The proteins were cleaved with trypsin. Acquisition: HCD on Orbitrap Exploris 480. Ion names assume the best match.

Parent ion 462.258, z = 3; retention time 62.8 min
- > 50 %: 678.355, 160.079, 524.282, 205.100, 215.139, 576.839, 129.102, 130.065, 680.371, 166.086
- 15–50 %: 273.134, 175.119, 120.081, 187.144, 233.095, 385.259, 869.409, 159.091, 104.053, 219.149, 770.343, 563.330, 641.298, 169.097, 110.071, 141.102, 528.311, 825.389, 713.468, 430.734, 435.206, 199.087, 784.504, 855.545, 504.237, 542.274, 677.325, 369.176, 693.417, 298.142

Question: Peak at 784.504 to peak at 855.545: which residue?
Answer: Taking the difference yields 71.041, in agreement with alanine (A), residue mass 71.037.

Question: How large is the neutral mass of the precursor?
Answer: Computed: 1383.752 Da. Method: (m/z − 1.00728) × 3.

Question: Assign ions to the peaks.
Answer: y1 +R at 175.119, y3 +PL at 385.259, y6 +SLK at 713.468, y7 +A at 784.504, y8 +A at 855.545, y10++ +AE at 528.311, y11++ +P at 576.839, b2 +MT at 233.095, a2 at 205.100, int(PAE) at 298.142, int(PAEA) at 369.176, imm(M) at 104.053

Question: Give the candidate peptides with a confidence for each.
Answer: MTPAEAASLKPLR
Reliability: 0.99
Other candidates: none
Likely also present: NWTIVEHDVDR (3+), giving y4 at 504.237, y5 at 641.298, y6 at 770.343, y7 at 869.409